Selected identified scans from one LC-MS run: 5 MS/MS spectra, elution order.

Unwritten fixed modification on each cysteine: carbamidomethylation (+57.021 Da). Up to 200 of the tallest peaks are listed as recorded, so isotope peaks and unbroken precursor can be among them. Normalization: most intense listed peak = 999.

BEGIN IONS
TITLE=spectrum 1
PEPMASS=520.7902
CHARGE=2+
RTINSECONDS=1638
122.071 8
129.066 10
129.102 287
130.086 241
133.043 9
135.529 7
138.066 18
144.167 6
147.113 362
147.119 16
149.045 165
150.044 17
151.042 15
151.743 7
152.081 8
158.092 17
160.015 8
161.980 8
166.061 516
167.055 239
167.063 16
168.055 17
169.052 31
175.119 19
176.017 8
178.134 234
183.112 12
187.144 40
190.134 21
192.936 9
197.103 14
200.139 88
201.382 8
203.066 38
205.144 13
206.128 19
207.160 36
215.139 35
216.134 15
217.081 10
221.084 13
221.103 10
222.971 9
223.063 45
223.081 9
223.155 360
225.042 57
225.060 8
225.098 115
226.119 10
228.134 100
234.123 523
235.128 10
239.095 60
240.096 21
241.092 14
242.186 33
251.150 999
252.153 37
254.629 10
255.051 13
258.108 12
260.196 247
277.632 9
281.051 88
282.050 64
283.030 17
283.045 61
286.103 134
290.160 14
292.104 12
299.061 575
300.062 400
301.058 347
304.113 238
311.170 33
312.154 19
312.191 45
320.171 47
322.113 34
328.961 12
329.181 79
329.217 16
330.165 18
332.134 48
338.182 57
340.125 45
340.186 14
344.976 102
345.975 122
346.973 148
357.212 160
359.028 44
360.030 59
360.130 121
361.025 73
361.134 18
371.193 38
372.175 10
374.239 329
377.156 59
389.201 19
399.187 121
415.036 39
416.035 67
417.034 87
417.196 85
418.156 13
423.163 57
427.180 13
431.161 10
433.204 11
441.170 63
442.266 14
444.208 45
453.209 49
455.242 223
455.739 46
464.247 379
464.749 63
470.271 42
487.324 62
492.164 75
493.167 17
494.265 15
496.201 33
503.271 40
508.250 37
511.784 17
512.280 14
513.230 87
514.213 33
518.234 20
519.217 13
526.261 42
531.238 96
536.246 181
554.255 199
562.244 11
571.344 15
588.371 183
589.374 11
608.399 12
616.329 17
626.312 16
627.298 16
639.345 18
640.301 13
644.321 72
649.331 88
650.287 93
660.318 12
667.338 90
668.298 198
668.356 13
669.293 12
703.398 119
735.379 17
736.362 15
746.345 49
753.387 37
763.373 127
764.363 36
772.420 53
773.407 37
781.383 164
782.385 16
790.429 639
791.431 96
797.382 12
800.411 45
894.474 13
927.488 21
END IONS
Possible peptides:
1) LHSDTINLK | 99%
What each peak is: y1-18 129.102; y1-17 130.086; y1 147.113; internal TI-28 187.144; internal HS-28 197.103; internal IN-28 200.139; internal SD 203.066; internal TI 215.139; internal DT 217.081; a2 223.155; internal HS 225.098; internal IN 228.134; y2-18 242.186; b2 251.150; b2+i 252.153; y2 260.196; b5(2+) 277.632; internal SDT-18 286.103; internal SDT 304.113; internal TIN-18 311.170; internal DTI-18 312.154; b3-18 320.171; internal HSD-18 322.113; internal TIN 329.181; internal DTI 330.165; b3 338.182; internal HSD 340.125; y3-17 357.212; y3 374.239; internal SDTI 417.196; internal HSDT 441.170; internal TINL 442.266; internal DTIN 444.208; b4 453.209; y8-18(2+) 455.242; y8(2+) 464.247; y8(2+)+i 464.749; y4 487.324; p-18(2+) 511.784; a5 526.261; b5-18 536.246; b5 554.255; y5-17 571.344; y5 588.371; y5+i 589.374; a6 639.345; b6-18 649.331; b6 667.338; y6 703.398; a7 753.387; b7-18 763.373; b7-17 764.363; y7-18 772.420; y7-17 773.407; b7 781.383; b7+i 782.385; y7 790.429; y7+i 791.431; b8 894.474; y8 927.488

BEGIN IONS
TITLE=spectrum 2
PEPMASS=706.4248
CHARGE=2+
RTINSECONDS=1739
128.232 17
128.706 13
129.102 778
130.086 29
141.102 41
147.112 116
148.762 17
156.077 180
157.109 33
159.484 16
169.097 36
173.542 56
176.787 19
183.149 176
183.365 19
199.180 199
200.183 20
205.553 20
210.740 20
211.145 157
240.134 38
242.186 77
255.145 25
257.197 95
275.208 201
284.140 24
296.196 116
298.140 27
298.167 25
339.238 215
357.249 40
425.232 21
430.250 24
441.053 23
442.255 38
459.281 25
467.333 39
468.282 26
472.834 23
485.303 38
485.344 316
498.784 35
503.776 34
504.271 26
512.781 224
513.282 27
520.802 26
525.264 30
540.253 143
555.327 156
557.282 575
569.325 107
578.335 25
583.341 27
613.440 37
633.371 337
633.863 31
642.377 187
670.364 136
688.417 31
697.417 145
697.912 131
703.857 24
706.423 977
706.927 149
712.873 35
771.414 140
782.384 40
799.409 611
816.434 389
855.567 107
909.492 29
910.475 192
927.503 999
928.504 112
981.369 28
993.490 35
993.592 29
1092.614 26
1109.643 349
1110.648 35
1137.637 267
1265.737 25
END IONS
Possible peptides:
1) RWVDLEKPLKK | 99%
What each peak is: y1-18 129.102; y1-17 130.086; y1 147.112; internal PL-28 183.149; internal PL 211.145; internal LK 242.186; y2-18 257.197; y2 275.208; internal KPL 339.238; b3-17 425.232; b3 442.255; y4-18 467.333; internal LEKP 468.282; y4 485.344; b8-18(2+) 503.776; b8-17(2+) 504.271; b8(2+) 512.781; b8(2+)+i 513.282; b4-17 540.253; b4 557.282; b9(2+) 569.325; y5 613.440; b10(2+) 633.371; b5 670.364; p-18(2+) 697.417; p(2+) 706.423; p(2+)+i 706.927; a6 771.414; b6-17 782.384; b6 799.409; y7 855.567; b7-18 909.492; b7-17 910.475; b7 927.503; b7+i 928.504; a9 1109.643; a9+i 1110.648; b9 1137.637; b10 1265.737

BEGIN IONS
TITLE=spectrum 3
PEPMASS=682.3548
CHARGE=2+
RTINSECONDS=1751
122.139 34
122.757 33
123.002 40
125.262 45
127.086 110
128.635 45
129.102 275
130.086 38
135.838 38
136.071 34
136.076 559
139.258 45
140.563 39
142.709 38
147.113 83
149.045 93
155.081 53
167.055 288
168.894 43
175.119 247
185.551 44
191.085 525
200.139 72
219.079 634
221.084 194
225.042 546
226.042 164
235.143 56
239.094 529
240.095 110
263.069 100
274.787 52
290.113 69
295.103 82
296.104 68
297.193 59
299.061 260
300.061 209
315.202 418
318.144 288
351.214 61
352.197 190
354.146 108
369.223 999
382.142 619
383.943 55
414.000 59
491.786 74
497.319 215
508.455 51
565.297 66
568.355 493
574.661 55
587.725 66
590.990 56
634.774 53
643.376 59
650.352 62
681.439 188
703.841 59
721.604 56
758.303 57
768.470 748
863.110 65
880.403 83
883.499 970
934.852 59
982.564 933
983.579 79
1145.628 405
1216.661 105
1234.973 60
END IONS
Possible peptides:
1) M(ox)AYVDSIAKPPR | 99%
What each peak is: imm. Y 136.076; b2-64 155.081; y1 175.119; a2 191.085; internal AK 200.139; b2 219.079; internal AKP 297.193; b3-64 318.144; y3-18 351.214; y3-17 352.197; a3 354.146; y3 369.223; b3 382.142; y9(2+) 491.786; y4 497.319; y5 568.355; p-64(2+) 650.352; y7 768.470; y8 883.499; y9 982.564; y10 1145.628; y11 1216.661

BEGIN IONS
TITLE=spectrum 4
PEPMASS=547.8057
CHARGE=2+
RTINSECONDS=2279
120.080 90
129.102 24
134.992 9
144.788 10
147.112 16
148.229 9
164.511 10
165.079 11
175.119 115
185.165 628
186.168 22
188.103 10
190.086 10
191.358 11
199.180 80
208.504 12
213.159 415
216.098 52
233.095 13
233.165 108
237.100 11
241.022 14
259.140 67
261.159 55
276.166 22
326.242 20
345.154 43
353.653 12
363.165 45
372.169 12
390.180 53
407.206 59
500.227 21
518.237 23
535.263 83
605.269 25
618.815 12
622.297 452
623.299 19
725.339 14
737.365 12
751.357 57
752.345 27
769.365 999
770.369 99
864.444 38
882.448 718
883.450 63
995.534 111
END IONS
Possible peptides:
1) VLIFSQMTR | 99%
What each peak is: imm. F 120.080; y1 175.119; a2 185.165; a2+i 186.168; internal SQ-28 188.103; b2 213.159; internal SQ 216.098; internal MT 233.095; internal IF-28 233.165; y2-17 259.140; internal IF 261.159; y2 276.166; b3 326.242; internal FSQ-18 345.154; internal FSQ 363.165; y3-17 390.180; y3 407.206; y4-17 518.237; y4 535.263; y5-17 605.269; y5 622.297; y5+i 623.299; y6-18 751.357; y6-17 752.345; y6 769.365; y6+i 770.369; y7-18 864.444; y7 882.448; y7+i 883.450; y8 995.534

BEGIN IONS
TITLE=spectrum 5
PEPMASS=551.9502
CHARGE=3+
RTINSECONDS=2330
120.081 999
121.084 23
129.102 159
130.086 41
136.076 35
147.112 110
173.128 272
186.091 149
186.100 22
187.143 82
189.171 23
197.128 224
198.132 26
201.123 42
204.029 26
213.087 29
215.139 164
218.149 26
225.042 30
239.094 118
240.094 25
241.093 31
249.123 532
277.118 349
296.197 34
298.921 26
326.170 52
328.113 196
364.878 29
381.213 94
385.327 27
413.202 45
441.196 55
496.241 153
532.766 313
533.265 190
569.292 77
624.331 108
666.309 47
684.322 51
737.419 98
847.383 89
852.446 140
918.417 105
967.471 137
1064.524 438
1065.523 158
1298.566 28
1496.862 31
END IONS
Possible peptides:
1) FEITVPDDLKDYAK | 99%
What each peak is: imm. F 120.081; imm. F+i 121.084; y1-18 129.102; y1-17 130.086; imm. Y 136.076; y1 147.112; internal IT-28 187.143; internal VP 197.128; internal VP+i 198.132; y2-17 201.123; internal PD 213.087; internal IT 215.139; y2 218.149; a2 249.123; b2 277.118; internal PDD 328.113; y3 381.213; internal TVPD 413.202; internal PDDL 441.196; y4 496.241; y9(2+) 532.766; y9(2+)+i 533.265; internal PDDLK 569.292; y5 624.331; internal PDDLKD 684.322; y6 737.419; y7 852.446; y8 967.471; y9 1064.524; y9+i 1065.523

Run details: The protein sample was treated with trypsin for digestion. The mass spectrometer was Orbitrap Fusion.